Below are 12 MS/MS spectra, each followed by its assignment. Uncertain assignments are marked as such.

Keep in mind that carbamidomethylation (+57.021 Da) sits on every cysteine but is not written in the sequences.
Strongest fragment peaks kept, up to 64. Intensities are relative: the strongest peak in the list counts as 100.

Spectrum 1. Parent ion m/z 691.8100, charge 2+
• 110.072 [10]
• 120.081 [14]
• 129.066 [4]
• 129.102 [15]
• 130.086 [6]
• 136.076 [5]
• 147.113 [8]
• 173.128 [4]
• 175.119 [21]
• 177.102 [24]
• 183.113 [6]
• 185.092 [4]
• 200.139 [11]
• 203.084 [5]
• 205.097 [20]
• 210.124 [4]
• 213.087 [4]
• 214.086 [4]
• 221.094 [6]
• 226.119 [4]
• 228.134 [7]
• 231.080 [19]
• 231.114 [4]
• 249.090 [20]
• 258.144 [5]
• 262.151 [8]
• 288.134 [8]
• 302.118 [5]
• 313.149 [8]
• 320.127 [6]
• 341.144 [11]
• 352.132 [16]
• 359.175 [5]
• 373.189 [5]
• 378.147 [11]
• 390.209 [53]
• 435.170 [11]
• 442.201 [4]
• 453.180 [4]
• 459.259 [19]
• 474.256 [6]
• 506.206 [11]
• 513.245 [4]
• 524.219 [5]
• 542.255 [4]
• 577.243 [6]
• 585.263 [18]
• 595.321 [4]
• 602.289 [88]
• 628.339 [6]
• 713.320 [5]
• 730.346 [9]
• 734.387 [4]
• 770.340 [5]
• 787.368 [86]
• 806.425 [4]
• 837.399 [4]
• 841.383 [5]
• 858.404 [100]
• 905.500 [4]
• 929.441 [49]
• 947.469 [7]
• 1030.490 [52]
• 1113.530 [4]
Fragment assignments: F immonium 120.081, int AG 129.066, y1 175.119, a2 177.102, int PD-CO 185.092, b2 205.097, int PD 213.087, int M(ox)T-CO 221.094, int QP 226.119, int M(ox)T-H2O 231.080, int M(ox)T 249.090, y2 262.151, b3-CH4SO 288.134, int M(ox)TA-H2O 302.118, int M(ox)TA 320.127, int QPD 341.144, b3 352.132, y3 390.209, b4-H2O 435.170, b4 453.180, b5-H2O 506.206, b5 524.219, b6-H2O 577.243, y5-NH3 585.263, y5 602.289, y6-NH3 713.320, y6 730.346, y7-NH3 770.340, y7 787.368, y8-NH3 841.383, y8 858.404, y9 929.441, y10 1030.490, y11-CH4SO 1113.530
Call: GFM(ox)TAAGQPDQSR picked at isotope +1
Chance of being right: 0.90
Modified residues: oxidation on M3; Molecular formula: C56H88N18O21S; Observed mass: 1381.605 Da (M+1 peak)

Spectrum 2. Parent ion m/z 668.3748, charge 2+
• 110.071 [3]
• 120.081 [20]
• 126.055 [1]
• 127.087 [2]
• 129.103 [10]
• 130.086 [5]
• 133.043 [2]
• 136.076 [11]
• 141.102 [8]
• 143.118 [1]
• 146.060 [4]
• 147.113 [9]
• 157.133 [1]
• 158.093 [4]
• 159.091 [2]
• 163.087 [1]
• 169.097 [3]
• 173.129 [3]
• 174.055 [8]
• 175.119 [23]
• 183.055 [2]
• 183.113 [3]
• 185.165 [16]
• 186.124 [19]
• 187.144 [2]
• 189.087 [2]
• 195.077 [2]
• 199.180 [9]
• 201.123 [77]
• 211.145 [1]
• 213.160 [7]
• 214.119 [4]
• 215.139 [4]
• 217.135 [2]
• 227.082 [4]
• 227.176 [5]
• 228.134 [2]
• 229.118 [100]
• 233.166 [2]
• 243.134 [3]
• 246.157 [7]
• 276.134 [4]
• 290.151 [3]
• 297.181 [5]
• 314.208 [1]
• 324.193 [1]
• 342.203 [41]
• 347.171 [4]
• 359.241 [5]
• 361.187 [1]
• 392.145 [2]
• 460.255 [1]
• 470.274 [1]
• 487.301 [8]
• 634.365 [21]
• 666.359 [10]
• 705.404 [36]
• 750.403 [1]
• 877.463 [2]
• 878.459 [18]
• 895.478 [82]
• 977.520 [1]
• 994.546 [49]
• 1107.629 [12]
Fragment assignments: F immonium 120.081, y1-NH3 158.093, W immonium 159.091, y1 175.119, int LV-CO 185.165, int LL-CO 199.180, a2 201.123, int LV 213.160, int LL 227.176, b2 229.118, y2 246.157, int FQ 276.134, int VW(kyn) 290.151, a3 314.208, b3-H2O 324.193, b3 342.203, int AFQ 347.171, y3 359.241, int VW(kyn)A 361.187, int AFQI 460.255, y4-NH3 470.274, y4 487.301, y5 634.365, y6 705.404, y7-NH3 878.459, y7 895.478, y8 994.546, y9 1107.629
Call: DLLVW(kyn)AFQIAR
Chance of being right: 0.90
Modified residues: oxidation to kynurenine on W5; Molecular formula: C63H98N16O16; Observed mass: 1334.735 Da

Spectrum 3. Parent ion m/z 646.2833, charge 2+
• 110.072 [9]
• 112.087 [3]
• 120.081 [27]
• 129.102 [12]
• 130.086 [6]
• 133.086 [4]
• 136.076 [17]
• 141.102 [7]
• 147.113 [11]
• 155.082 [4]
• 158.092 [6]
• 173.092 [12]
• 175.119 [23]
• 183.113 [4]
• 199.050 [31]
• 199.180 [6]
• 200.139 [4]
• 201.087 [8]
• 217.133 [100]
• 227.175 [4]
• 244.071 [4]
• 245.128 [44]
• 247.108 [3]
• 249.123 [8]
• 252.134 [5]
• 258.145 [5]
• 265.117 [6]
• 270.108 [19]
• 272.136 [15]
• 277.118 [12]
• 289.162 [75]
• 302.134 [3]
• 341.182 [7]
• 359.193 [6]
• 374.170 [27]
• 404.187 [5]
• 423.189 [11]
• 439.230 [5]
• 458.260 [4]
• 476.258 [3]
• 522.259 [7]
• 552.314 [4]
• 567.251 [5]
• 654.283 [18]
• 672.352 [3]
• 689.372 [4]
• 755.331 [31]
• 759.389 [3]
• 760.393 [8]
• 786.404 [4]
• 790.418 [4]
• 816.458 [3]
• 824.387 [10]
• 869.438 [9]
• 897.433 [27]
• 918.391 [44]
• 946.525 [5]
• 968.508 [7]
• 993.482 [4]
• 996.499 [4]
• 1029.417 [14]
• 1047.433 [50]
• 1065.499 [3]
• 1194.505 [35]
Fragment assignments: R-NH3 immonium 112.087, F immonium 120.081, Y immonium 136.076, y1-NH3 158.092, y1 175.119, a2 217.133, b2 245.128, int YT-H2O 247.108, int FE-CO 249.123, int YT 265.117, y2-NH3 272.136, int FE 277.118, y2 289.162, b3 374.170, y3 404.187, y4 567.251, y5 654.283, y6 755.331, y7 918.391, y8-H2O 1029.417, y8 1047.433, y9 1194.505
Call: PFEYTSYDNR
Chance of being right: 0.99
Modified residues: none; Molecular formula: C58H78N14O20; Observed mass: 1290.552 Da

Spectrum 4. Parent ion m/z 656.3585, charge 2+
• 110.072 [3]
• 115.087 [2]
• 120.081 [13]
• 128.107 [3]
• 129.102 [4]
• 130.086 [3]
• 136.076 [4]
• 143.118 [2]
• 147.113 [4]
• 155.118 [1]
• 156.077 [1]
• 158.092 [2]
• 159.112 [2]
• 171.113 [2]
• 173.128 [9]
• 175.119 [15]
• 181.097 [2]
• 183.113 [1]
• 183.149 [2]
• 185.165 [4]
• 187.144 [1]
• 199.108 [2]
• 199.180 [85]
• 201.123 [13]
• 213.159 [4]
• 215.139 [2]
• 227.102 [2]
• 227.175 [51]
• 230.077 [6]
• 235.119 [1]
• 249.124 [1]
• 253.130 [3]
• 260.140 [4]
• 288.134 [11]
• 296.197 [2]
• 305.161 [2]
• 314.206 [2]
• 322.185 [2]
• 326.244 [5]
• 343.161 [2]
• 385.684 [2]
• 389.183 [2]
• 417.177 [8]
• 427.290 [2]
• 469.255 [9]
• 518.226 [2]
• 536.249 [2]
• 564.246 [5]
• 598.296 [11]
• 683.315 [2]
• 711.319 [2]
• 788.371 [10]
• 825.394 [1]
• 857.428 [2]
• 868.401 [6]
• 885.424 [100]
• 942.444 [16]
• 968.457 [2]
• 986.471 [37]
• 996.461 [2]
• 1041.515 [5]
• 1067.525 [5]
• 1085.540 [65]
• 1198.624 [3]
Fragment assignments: F immonium 120.081, y1-NH3 158.092, int TP-CO 171.113, int VT-CO 173.128, y1 175.119, int TP-H2O 181.097, int VT-H2O 183.113, int IV-CO 185.165, int TP 199.108, a2 199.180, int VT 201.123, int IV 213.159, b2 227.175, int PW(kyn)-CO 260.140, int PW(kyn) 288.134, int IVT-H2O 296.197, y2-NH3 305.161, int IVT 314.206, y2 322.185, b3 326.244, y5-H2O²⁺ 385.684, int TPW(kyn) 389.183, int PW(kyn)E 417.177, b4 427.290, y3 469.255, int TPW(kyn)E 518.226, int PW(kyn)EF 564.246, y4 598.296, y5 788.371, y6-NH3 868.401, y6 885.424, y7-H2O 968.457, y7 986.471, y8-H2O 1067.525, y8 1085.540, y9 1198.624
Call: LIVTPW(kyn)EFFR
Chance of being right: 0.90
Modified residues: oxidation to kynurenine on W6; Molecular formula: C65H94N14O15; Observed mass: 1310.702 Da

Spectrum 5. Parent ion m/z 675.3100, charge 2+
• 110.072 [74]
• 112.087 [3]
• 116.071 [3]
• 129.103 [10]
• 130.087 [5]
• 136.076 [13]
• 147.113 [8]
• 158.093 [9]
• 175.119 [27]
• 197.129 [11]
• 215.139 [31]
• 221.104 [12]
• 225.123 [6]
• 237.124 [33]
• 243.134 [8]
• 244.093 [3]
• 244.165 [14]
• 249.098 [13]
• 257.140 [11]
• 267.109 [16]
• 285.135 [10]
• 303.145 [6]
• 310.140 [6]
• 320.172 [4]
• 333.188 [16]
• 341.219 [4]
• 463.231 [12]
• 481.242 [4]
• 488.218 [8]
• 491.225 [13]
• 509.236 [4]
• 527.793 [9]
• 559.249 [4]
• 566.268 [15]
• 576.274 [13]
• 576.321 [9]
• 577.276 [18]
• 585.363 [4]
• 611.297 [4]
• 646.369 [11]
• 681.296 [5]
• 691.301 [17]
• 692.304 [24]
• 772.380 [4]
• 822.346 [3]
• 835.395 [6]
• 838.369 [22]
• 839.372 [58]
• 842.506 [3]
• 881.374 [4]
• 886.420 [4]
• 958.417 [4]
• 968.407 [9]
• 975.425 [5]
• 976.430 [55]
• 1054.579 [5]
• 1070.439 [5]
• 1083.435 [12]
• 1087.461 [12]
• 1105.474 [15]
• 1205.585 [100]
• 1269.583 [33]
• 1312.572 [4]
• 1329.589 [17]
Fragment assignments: H immonium 110.072, R-NH3 immonium 112.087, y1-NH3 158.093, y1 175.119, a2 215.139, b2-H2O 225.123, b2 243.134, y3 333.188, a4 481.242, y8²⁺ 488.218, b4-H2O 491.225, b4 509.236, y5-NH3 559.249, y5 576.274, y5 isotope 577.276, y6 691.301, y6 isotope 692.304, y7 838.369, y7 isotope 839.372, y8 975.425, y8 isotope 976.430, b9-H2O 1083.435
Call: ELEHFDNESAR picked at isotope +3
Chance of being right: 0.99
Modified residues: none; Molecular formula: C56H83N17O22; Observed mass: 1348.605 Da (M+3 peak)

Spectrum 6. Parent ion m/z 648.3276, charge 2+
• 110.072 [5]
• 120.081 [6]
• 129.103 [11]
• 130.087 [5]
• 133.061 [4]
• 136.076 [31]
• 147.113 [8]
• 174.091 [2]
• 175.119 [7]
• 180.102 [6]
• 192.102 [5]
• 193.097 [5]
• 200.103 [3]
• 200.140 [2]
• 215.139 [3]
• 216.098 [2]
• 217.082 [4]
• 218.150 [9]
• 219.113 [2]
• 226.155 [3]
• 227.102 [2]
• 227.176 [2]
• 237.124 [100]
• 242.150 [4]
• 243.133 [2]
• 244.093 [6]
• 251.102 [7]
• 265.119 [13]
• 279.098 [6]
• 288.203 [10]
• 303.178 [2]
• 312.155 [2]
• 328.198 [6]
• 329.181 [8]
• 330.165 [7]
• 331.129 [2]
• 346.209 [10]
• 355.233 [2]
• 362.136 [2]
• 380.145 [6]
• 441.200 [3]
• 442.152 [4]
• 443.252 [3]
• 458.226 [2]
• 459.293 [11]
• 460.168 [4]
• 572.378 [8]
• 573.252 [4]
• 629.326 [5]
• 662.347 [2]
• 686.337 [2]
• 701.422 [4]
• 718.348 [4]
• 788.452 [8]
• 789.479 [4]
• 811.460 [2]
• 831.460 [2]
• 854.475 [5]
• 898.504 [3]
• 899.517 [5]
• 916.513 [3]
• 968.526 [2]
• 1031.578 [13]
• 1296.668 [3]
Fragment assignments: y1-H2O 129.103, y1-NH3 130.087, Y immonium 136.076, y1 147.113, int QA 200.103, y2-H2O 200.140, int EL-CO 215.139, int QS 216.098, int SE 217.082, y2 218.150, int LL 227.176, a2 237.124, int LQ 242.150, int EL 243.133, int DQ 244.093, int YD-CO 251.102, b2 265.119, int YD 279.098, int SEL-H2O 312.155, y3-H2O 328.198, y3-NH3 329.181, int SEL 330.165, y3 346.209, int LLQ 355.233, b3-H2O 362.136, b3 380.145, int SELL 443.252, int QSEL 458.226, y4 459.293, int DQSE 460.168, y5 572.378, y6 701.422, y7 788.452, y8-H2O 898.504, y8 916.513
Call: TYDQSELLQAK
Chance of being right: 0.99
Modified residues: none; Molecular formula: C56H90N14O21; Observed mass: 1294.641 Da

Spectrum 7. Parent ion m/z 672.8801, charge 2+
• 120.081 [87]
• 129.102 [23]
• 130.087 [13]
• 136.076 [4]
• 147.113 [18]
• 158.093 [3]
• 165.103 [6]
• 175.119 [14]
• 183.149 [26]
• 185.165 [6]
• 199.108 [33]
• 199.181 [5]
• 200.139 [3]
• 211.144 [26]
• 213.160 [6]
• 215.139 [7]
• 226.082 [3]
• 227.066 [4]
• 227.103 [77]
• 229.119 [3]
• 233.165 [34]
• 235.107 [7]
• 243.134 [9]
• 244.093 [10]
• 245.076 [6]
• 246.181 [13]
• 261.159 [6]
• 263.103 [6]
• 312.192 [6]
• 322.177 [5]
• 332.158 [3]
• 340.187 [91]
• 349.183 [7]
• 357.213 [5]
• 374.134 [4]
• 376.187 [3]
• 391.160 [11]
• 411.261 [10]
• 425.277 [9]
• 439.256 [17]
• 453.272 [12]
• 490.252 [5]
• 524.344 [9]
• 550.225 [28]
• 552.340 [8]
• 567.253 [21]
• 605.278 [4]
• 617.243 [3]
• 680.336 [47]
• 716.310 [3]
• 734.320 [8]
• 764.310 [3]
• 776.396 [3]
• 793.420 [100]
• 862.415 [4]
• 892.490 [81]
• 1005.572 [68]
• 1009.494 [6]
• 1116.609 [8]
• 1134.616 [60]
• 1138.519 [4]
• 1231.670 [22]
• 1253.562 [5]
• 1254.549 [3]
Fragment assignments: y1-NH3 158.093, y1 175.119, a2 183.149, int LV-CO 185.165, int PE-CO 199.108, b2 211.144, int LV 213.160, int EL-CO 215.139, int PE 227.103, int EL 243.134, a3 312.192, b3-H2O 322.177, y3-NH3 332.158, b3 340.187, y3 349.183, a4 425.277, int PELV 439.256, b4 453.272, a5 524.344, y4-NH3 550.225, b5 552.340, y4 567.253, y5 680.336, y6-NH3 776.396, y6 793.420, y7 892.490, y8 1005.572, y9-H2O 1116.609, y9 1134.616, y10 1231.670
Call: LPELVLLW(diox)SSR
Chance of being right: 0.90
Modified residues: dioxidation on W8; Molecular formula: C62H101N15O18; Observed mass: 1343.746 Da

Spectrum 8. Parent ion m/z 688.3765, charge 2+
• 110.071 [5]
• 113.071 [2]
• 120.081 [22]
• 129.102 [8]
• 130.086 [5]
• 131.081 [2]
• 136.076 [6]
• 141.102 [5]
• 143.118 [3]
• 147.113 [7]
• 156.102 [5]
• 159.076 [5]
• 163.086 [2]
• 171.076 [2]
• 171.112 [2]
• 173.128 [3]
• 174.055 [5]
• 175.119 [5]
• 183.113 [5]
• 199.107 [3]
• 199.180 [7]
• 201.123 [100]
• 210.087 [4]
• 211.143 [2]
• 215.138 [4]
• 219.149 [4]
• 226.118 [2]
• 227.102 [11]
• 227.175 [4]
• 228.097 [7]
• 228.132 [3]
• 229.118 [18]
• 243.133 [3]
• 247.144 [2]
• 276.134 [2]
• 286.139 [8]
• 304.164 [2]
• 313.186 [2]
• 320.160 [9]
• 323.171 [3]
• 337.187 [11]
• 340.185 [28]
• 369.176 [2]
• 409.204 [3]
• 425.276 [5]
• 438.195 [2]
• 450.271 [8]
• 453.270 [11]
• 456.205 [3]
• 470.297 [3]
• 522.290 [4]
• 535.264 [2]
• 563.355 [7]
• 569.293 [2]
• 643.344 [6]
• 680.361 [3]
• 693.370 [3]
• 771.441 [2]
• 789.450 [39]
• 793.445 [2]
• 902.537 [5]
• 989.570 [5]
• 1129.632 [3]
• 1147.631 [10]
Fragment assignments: y1-H2O 129.102, y1-NH3 130.086, int GT-CO 131.081, int IG-CO 143.118, y1 147.113, int GT 159.076, int IG 171.112, int PE-CO 199.107, int LL-CO 199.180, a2 201.123, int LP 211.143, int EL-CO 215.138, int PE 227.102, int LL 227.175, b2 229.118, int EL 243.133, b3 286.139, int LW(kyn) 304.164, y2-NH3 320.160, y2 337.187, int LPE 340.185, b4-H2O 369.176, y3 450.271, int LPEL 453.270, b5-H2O 456.205, y4 563.355, b6-H2O 569.293, int PELLW(kyn) 643.344, y6-H2O 771.441, y6 789.450, y7 902.537, y8 989.570, y10-H2O 1129.632, y10 1147.631
Call: DIGTSLPELLW(kyn)K
Chance of being right: 0.90
Modified residues: oxidation to kynurenine on W11; Molecular formula: C63H102N14O20; Observed mass: 1374.738 Da

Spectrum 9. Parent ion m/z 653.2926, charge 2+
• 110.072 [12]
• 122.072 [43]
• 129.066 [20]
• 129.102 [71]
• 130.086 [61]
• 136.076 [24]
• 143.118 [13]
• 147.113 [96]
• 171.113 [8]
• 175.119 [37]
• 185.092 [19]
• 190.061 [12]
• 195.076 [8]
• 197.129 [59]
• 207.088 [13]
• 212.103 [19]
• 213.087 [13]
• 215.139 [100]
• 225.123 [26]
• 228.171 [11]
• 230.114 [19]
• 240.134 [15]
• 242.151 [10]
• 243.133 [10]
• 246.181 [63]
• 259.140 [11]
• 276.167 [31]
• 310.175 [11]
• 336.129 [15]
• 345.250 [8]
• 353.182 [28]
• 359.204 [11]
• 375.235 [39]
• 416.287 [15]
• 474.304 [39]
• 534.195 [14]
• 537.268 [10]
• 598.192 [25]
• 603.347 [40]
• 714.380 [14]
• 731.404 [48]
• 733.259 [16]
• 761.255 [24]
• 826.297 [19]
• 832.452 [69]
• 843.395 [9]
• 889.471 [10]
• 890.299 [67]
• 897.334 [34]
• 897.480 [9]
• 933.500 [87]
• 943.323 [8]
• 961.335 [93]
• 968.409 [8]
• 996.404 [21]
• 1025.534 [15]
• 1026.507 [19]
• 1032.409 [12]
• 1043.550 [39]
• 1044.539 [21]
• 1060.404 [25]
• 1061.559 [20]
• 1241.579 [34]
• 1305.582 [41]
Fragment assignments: H immonium 110.072, y1-H2O 129.102, y1-NH3 130.086, Y immonium 136.076, y1 147.113, y2-H2O 228.171, y2 246.181, y3 345.250, y4 416.287, b5 598.192, a6 733.259, b6 761.255, b7 890.299, b8-H2O 943.323, b8 961.335, a9 1032.409, b9 1060.404, prec 1305.582
Call: (fo)-HGEMDYEAVVK
Chance of being right: 0.60
Runners-up: something else (confidence 0.40)
Observed mass: 1304.571 Da

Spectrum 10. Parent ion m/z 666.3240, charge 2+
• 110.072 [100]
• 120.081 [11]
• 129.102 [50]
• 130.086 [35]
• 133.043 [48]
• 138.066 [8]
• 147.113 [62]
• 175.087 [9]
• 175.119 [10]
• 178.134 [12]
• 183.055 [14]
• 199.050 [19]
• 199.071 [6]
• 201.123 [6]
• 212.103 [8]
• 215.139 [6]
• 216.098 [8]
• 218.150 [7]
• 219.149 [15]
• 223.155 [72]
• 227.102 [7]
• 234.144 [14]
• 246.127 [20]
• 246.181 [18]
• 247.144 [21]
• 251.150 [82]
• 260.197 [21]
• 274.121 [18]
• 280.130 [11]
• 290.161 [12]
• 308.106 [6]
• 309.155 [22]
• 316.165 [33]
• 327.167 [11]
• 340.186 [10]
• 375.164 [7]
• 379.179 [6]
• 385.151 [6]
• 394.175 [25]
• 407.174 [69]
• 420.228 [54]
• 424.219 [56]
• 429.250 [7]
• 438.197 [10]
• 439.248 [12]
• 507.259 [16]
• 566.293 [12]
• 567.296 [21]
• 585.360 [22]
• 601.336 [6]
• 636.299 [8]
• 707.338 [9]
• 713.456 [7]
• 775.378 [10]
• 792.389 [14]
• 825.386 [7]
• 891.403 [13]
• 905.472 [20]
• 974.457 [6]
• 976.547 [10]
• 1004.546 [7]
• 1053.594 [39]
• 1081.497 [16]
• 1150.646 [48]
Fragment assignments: H immonium 110.072, y1-H2O 129.102, y1-NH3 130.086, C(cam) immonium 133.043, y1 147.113, a2 223.155, y2 234.144, b2 251.150, int TAW(ox) 375.164, y3 394.175, y4 507.259, y5 636.299, y6 707.338, b7 825.386, y7-H2O 891.403, y9 1081.497
Call: HLTAW(ox)AELCSK
Chance of being right: 0.70
Runners-up: something else (confidence 0.30)
Observed mass: 1330.633 Da

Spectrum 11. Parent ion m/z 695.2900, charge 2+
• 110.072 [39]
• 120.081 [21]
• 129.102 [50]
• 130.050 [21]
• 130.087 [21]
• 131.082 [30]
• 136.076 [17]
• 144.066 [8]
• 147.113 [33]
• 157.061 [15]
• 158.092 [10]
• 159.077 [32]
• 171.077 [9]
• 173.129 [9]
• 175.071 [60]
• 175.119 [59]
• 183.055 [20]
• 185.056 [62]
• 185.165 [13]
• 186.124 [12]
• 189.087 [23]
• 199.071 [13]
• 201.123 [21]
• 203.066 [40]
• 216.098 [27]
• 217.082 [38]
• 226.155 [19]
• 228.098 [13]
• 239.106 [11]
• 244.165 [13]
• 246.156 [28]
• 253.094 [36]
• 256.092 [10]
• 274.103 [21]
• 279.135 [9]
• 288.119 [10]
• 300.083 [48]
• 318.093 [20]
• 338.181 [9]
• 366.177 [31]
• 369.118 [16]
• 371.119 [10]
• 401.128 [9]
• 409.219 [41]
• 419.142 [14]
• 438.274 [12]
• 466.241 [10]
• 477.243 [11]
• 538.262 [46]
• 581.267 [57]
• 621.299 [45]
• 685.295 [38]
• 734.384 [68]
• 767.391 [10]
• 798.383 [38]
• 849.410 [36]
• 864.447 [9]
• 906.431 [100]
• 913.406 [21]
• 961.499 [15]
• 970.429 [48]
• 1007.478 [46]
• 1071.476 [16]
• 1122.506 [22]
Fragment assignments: Y immonium 136.076, y1-NH3 158.092, a2 175.071, y1 175.119, b2-H2O 185.056, b2 203.066, y2 246.156, int DTG-H2O 256.092, int DTG 274.103, b3-H2O 300.083, b3 318.093, b4-H2O 401.128, y3 409.219, b4 419.142, y4 538.262, y5-CH4SO 621.299, y5 685.295, y6-CH4SO 734.384, y6 798.383, y7-CH4SO 849.410, y8-CH4SO 906.431, y7 913.406, y8 970.429, y9-CH4SO 1007.478, y9 1071.476, y10-CH4SO 1122.506
Call: DSDTGDLM(ox)EYAR picked at isotope +1
Chance of being right: 0.99
Modified residues: oxidation on M8; Molecular formula: C55H85N15O25S; Observed mass: 1388.565 Da (M+1 peak)

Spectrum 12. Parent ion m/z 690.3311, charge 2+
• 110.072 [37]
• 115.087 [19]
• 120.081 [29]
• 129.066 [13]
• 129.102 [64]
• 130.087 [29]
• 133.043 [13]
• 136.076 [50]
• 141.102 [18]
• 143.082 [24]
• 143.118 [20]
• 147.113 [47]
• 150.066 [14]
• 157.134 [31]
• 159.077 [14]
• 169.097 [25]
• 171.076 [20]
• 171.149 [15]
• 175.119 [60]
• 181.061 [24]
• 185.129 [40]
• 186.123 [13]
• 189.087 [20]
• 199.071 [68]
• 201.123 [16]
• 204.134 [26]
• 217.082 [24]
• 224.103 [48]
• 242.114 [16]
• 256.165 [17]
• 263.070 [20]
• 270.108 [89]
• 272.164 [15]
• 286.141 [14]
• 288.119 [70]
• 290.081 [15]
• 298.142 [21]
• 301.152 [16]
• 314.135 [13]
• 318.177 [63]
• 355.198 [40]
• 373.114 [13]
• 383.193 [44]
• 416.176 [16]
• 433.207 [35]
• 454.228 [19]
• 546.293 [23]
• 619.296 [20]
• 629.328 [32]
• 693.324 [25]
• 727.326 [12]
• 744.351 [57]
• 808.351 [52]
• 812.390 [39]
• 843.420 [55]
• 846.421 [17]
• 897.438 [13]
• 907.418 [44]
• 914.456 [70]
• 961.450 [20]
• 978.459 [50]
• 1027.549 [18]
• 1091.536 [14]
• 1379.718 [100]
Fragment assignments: y1-H2O 129.102, y1-NH3 130.087, y1 147.113, y2-H2O 186.123, a2 189.087, b2-H2O 199.071, y2 204.134, b2 217.082, int ALA 256.165, b3-H2O 270.108, int AVD 286.141, b3 288.119, y3-NH3 301.152, y3 318.177, b4-H2O 383.193, y4-NH3 416.176, y4 433.207, b5-H2O 454.228, y5 546.293, y6-CH4SO 629.328, y6 693.324, y7-CH4SO 744.351, y7 808.351, y8-CH4SO 843.420, y8 907.418, y9-CH4SO 914.456, y9 978.459, y10-CH4SO 1027.549, y10 1091.536
Call: ESALAVDM(ox)LDNGK picked at isotope +1
Chance of being right: 0.99
Modified residues: oxidation on M8; Molecular formula: C56H95N15O23S; Observed mass: 1378.648 Da (M+1 peak)

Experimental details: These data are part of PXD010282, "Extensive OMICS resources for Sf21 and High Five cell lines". Organisms in this study: Spodoptera frugiperda and Trichoplusia ni. For digestion, trypsin was used. Charge deconvolution was applied to those fragments whose charge was readable.